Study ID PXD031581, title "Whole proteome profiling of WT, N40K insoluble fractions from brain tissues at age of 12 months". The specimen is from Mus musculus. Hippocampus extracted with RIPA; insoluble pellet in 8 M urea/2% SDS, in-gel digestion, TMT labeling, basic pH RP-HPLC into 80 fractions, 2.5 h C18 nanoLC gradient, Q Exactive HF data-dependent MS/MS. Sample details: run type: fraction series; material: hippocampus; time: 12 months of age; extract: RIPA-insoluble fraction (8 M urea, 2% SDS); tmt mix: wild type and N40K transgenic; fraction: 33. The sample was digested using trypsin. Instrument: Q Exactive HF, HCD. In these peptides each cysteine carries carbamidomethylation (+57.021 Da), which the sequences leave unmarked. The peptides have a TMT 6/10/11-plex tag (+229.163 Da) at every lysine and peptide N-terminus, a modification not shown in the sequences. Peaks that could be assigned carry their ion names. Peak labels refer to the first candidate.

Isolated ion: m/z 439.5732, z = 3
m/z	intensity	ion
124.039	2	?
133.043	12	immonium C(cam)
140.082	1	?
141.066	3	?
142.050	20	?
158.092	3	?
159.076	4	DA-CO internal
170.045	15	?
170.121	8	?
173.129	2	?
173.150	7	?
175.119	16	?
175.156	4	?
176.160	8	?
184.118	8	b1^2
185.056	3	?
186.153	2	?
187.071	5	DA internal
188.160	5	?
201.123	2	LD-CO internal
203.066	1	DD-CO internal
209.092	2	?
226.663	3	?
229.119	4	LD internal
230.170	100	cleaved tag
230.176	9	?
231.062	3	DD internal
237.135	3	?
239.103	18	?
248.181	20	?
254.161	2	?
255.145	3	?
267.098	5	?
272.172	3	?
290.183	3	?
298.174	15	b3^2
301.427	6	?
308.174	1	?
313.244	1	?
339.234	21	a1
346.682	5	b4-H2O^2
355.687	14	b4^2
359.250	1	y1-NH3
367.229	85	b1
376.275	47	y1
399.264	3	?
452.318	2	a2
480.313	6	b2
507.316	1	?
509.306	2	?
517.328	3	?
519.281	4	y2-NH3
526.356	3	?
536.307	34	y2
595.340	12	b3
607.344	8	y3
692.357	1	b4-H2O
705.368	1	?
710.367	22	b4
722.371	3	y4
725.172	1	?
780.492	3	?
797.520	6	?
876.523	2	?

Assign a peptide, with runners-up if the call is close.
HLDDACK
Match confidence: firm
Not ruled out: none in contention

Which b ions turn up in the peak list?
b1, b2, b3 and b4.

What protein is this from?
Ras-specific guanine nucleotide-releasing factor RalGPS1 (Ralgps1, A2AR50), residues 565 to 571.

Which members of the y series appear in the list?
y1, y2, y3 and y4.